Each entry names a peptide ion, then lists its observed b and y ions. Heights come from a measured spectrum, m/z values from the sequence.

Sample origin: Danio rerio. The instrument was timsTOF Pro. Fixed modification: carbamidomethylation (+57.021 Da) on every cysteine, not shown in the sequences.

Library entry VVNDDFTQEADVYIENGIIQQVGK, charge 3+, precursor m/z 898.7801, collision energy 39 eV
543.301 = 100.0 "y10++"
431.261 = 91.2 "y4"
1119.495 = 86.3 "b10"
672.404 = 83.7 "y6"
888.462 = 78.8 "y16++"
690.309 = 71.3 "b6"
1085.595 = 63.7 "y10"
313.187 = 61.3 "b3"
1248.598 = 61.3 "y22++"
428.214 = 57.5 "b4"
1198.679 = 53.8 "y11"
919.416 = 48.8 "b8"
952.492 = 48.8 "y17++"
1234.522 = 48.8 "b11"
303.203 = 45.0 "y3"
599.843 = 45.0 "y11++"
543.241 = 43.8 "b5"
730.909 = 41.2 "y13++"
1003.015 = 33.8 "y18++"
956.552 = 32.5 "y9"
1333.591 = 31.3 "b12"
791.357 = 30.0 "b7"
1361.742 = 28.8 "y12"
785.488 = 25.0 "y7"
1048.458 = 25.0 "b9"
681.375 = 23.8 "y12++"
842.509 = 23.8 "y8"
559.320 = 16.3 "y5"
199.144 = 15.0 "b2"
204.134 = 11.3 "y2"

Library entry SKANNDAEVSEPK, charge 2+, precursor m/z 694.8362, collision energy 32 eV
216.134 = 100.0 "b2"
401.214 = 95.4 "b4"
515.257 = 95.4 "b5"
244.166 = 83.1 "y2"
1173.538 = 73.8 "y11"
460.240 = 60.0 "y4"
874.415 = 56.9 "y8"
630.284 = 55.4 "b6"
688.351 = 55.4 "y6"
701.321 = 49.2 "b7"
373.208 = 40.0 "y3"
988.458 = 38.5 "y9"
759.388 = 32.3 "y7"
830.364 = 29.2 "b8"
1102.501 = 29.2 "y10"
1016.464 = 18.5 "b10"
287.171 = 15.4 "b3"
1145.507 = 15.4 "b11"
559.309 = 13.8 "y5"

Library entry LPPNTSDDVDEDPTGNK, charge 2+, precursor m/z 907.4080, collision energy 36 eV
419.225 = 100.0 "y4"
516.278 = 98.0 "y5"
211.144 = 90.0 "b2"
875.374 = 74.0 "y8"
974.443 = 72.0 "y9"
631.305 = 48.0 "y6"
523.287 = 42.0 "b5"
1089.469 = 38.0 "y10"
725.346 = 24.0 "b7"
760.347 = 20.0 "y7"
1603.672 = 20.0 "y15"

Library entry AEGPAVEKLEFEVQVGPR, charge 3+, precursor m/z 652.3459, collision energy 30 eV
556.320 = 100.0 "y5"
842.433 = 92.2 "b16++"
895.488 = 89.1 "b9"
715.886 = 85.9 "y12++"
784.431 = 82.8 "y7"
428.262 = 79.7 "y4"
800.938 = 79.7 "y14++"
877.975 = 79.7 "y16++"
655.389 = 70.3 "y6"
525.267 = 60.9 "b6"
765.420 = 50.0 "y13++"
258.108 = 39.1 "b3"
426.198 = 39.1 "b5"
931.500 = 32.8 "y8"
849.465 = 28.1 "y15++"
586.303 = 21.9 "b11++"
651.364 = 15.6 "y11++"
1060.542 = 15.6 "y9"
329.193 = 14.1 "y3"
1024.531 = 14.1 "b10"
1173.626 = 14.1 "y10"

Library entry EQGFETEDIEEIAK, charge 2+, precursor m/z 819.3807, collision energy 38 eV
702.403 = 100.0 "y6"
315.130 = 83.9 "b3"
589.319 = 82.8 "y5"
946.473 = 82.8 "y8"
460.277 = 76.4 "y4"
462.198 = 72.0 "b4"
258.108 = 64.5 "b2"
591.241 = 59.1 "b5"
218.150 = 55.9 "y2"
1047.521 = 50.5 "y9"
936.358 = 29.0 "b8"
817.430 = 28.0 "y7"
1380.653 = 25.8 "y12"
331.234 = 22.6 "y3"
1323.631 = 19.4 "y11"
821.331 = 14.0 "b7"
1176.563 = 11.8 "y10"
1491.649 = 10.8 "b13"
692.289 = 9.7 "b6"

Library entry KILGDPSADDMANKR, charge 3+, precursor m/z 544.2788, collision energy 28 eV
417.257 = 100.0 "y3"
695.325 = 90.2 "y13++"
367.684 = 88.5 "y6++"
488.294 = 83.6 "y4"
552.759 = 82.0 "y10++"
638.783 = 78.7 "y12++"
355.270 = 73.8 "b3"
624.372 = 65.6 "b6"
610.272 = 60.6 "y11++"
734.361 = 55.8 "y6"
849.388 = 50.8 "y7"
897.468 = 45.9 "b9"
711.404 = 42.6 "b7"
619.334 = 37.7 "y5"
527.319 = 14.8 "b5"

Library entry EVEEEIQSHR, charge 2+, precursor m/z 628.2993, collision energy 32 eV
312.178 = 100.0 "y2"
898.438 = 86.3 "y7"
640.353 = 74.0 "y5"
399.210 = 67.1 "y3"
487.203 = 52.1 "b4"
358.161 = 43.8 "b3"
616.246 = 43.8 "b5"
1027.480 = 43.8 "y8"
527.268 = 38.4 "y4"
769.395 = 16.4 "y6"
1081.480 = 15.1 "b9"
944.421 = 13.7 "b8"

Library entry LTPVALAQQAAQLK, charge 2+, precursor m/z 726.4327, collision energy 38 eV
482.297 = 100.0 "b5"
786.447 = 100.0 "y7"
260.197 = 85.9 "y2"
215.139 = 83.1 "b2"
595.381 = 81.7 "b6"
857.484 = 76.1 "y8"
459.293 = 74.7 "y4"
411.260 = 70.4 "b4"
970.568 = 57.8 "y9"
1041.605 = 47.9 "y10"
1237.726 = 47.9 "y12"
658.388 = 43.7 "y6"
666.419 = 32.4 "b7"
388.255 = 31.0 "y3"
1140.674 = 29.6 "y11"
530.330 = 15.5 "y5"
922.536 = 12.7 "b9"

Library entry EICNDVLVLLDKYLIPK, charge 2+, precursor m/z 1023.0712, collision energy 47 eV
244.166 = 100.0 "y2"
243.134 = 33.3 "b2"
876.519 = 33.3 "y7"
632.234 = 32.0 "b5"
357.250 = 31.4 "y3"
517.208 = 28.8 "b4"
470.334 = 25.5 "y4"
989.603 = 24.8 "y8"
761.492 = 22.9 "y6"
844.387 = 21.6 "b7"
403.165 = 15.7 "b3"
1056.539 = 15.0 "b9"
1201.755 = 15.0 "y10"
1102.687 = 14.4 "y9"
943.455 = 12.4 "b8"
633.397 = 7.2 "y5"
1284.650 = 6.5 "b11"
1314.839 = 6.5 "y11"
731.303 = 5.9 "b6"

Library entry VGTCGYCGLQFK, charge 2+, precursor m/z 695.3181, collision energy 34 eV
592.345 = 100.0 "y5"
422.240 = 47.5 "y3"
972.461 = 40.1 "y8"
294.181 = 38.6 "y2"
1290.561 = 28.2 "y11"
752.376 = 23.3 "y6"
915.439 = 20.8 "y7"
1096.455 = 20.8 "b10"
258.145 = 18.8 "b3"
638.260 = 18.8 "b6"
798.291 = 14.4 "b7"
418.175 = 13.9 "b4"
535.324 = 13.9 "y4"
475.197 = 11.9 "b5"
855.312 = 10.4 "b8"
968.396 = 8.9 "b9"
1132.491 = 6.4 "y9"